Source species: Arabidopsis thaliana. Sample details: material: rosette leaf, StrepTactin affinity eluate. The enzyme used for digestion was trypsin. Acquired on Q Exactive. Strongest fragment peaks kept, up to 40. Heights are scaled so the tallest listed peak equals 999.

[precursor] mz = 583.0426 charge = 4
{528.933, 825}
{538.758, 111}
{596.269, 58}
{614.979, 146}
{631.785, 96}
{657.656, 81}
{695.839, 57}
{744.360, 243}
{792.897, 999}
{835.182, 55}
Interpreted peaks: {"y11++": 538.758, "y12++ +D": 596.269, "y13++ +A": 631.785, "y14++ +K": 695.839, "y15++ +P": 744.360, "y16++ +P": 792.897, "y16+++": 528.933, "y20+++": 657.656}
Sequence: GTSLESGIPPKADGSEGRPSSSGR [90%]
PTMs: none; Formula: C94H157N31O38; Calculated monoisotopic mass: 2328.1306 Da; Error: +4.6 ppm; Cleavages seen: 7 of 23; Species: Arabidopsis thaliana; Neutral mass: 2328.141 Da; Residues the ladder does not order: G1-L4, E5-I8, G14-R24